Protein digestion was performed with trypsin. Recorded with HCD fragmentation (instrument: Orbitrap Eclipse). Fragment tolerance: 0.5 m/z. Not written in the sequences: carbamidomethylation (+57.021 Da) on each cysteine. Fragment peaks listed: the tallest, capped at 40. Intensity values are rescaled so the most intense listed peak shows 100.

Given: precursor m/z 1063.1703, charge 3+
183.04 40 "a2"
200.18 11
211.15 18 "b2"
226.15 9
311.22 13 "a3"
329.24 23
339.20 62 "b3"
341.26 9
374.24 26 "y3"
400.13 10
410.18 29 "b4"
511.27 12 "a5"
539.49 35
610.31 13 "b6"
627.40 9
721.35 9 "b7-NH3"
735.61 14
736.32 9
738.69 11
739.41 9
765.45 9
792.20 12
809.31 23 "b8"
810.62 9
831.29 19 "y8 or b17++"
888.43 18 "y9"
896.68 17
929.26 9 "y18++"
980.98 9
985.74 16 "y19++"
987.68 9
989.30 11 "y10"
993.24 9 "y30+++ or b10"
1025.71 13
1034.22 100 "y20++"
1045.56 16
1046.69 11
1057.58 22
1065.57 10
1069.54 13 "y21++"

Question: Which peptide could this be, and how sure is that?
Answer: PIQAEAQASPGAPINQSGHQDTTGPGSTDAQR (99%)

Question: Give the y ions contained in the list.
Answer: y3, y9, y10, y18, y19, y20 and y21.

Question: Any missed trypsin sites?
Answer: Missed cleavages: none.

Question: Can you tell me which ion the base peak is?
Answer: Ion y20++ is the peak at m/z 1034.22: the last 20 residues (PINQSGHQDTTGPGSTDAQR), charge 2+.

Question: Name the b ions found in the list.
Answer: b2, b3, b4, b6 and b8.